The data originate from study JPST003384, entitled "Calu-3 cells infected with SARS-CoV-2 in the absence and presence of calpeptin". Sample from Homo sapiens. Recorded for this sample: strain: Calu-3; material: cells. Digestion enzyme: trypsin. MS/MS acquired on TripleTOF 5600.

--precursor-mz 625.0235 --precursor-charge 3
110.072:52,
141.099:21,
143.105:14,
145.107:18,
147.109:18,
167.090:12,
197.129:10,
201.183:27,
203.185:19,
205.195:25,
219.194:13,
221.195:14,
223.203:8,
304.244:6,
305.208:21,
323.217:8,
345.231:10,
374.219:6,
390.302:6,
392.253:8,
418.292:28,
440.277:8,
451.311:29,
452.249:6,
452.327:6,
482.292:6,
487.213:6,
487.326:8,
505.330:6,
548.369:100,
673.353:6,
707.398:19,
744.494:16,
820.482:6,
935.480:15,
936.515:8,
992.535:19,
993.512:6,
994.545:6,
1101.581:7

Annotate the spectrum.
y2	548.37
imm. H	110.07
y1	451.31
b1	418.29
b4	707.40
b7	992.54
y4	744.49
int(PV)	197.13
b2-H2O	487.33
a1	390.30
b2	505.33
b5	820.48

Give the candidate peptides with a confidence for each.
[iTRAQ8plex]-ISSDLDGHPVPK[iTRAQ8plex]
Reliability: secure
Lower-ranked matches: none

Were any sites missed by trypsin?
No site was missed.

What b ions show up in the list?
b1, b2, b4, b5 and b7.

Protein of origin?
Transketolase (TKT, P29401), residues 103 to 114.

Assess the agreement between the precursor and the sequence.
By calculation the m/z is 625.0262, which means an error of -4.2 ppm.